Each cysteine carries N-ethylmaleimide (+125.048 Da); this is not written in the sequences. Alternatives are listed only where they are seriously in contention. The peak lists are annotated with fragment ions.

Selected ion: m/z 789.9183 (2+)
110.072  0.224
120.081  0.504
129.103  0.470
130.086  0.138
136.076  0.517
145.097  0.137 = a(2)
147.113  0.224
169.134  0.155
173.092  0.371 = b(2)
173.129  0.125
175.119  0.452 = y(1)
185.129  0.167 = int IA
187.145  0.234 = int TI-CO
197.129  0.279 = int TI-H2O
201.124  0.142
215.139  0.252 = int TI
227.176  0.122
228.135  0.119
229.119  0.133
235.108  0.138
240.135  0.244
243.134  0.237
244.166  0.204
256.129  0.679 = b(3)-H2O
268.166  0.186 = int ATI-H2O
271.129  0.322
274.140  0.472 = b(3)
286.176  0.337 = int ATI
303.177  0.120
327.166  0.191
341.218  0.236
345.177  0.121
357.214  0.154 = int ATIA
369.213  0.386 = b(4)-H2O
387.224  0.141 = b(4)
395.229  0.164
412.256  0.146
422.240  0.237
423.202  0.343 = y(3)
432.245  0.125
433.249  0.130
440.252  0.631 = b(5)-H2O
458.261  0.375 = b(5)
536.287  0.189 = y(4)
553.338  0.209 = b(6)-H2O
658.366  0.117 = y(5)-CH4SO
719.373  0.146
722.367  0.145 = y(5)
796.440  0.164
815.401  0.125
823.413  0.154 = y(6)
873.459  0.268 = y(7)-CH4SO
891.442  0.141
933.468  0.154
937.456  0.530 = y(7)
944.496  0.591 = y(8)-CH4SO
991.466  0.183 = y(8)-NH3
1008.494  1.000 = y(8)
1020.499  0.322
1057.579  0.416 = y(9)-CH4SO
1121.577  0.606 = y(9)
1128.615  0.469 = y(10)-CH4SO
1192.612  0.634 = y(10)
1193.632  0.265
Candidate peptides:
  TATIAIANTWLTM[Oxidation]R	secure, 99%
PTMs: oxidation on M13
Molecular formula: C69H115N19O21S
Theoretical neutral mass: 1577.8236 Da
Precursor mass error: -1.0 ppm
Intensity explained: 62%
Bonds covered: 11 of 13
Observed mass: 1577.822 Da

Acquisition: Sample: Drosophila melanogaster. Recorded for this sample: strain: S2R+; material: cells; genotype: control knockdown (lacZ dsRNA). Cleaved with trypsin. MS/MS on Q Exactive Plus, fragmentation by HCD.